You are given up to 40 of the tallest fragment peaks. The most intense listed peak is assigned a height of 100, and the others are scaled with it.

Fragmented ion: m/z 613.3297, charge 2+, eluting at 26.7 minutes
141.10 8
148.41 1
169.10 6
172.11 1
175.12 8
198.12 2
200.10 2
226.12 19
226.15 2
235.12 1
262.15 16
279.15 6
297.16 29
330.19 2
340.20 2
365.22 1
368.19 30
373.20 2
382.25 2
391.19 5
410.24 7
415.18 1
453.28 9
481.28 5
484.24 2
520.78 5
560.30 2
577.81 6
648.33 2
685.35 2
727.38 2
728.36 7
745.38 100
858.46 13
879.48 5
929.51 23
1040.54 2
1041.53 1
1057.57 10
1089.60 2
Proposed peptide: APQAIPKEESR [high, 99%]
Explained intensity: 94%; Backbone bonds with an ion: 9 of 10; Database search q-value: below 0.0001; Protein's organism: Equus caballus; Precursor neutral mass: 1224.645 Da
Peak assignments: a2+ (141.10), b2+ (169.10), internal QA-CO (172.11), y1+ (175.12), internal PQ-CO (198.12), internal QA (200.10), internal PQ (226.12), internal PK (226.15), y2+ (262.15), b3-H2O+ (279.15), b3+ (297.16), a4+ (340.20), b4+ (368.19), y6++ (373.20), y3+ (391.19), internal PQAI (410.24), a5+ (453.28), b5+ (481.28), internal PKEE (484.24), y9-NH3++ (520.78), y10++ (577.81), y5+ (648.33), y6-H2O+ (727.38), y6-NH3+ (728.36), y6+ (745.38), y7+ (858.46), y8+ (929.51), y9-NH3+ (1040.54), y9+ (1057.57)

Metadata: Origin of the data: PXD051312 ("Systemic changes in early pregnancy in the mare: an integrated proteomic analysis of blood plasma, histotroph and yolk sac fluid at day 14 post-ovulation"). The analysed material came from Equus caballus. Peptides were generated by digestion with trypsin. Method used for fragmentation: HCD.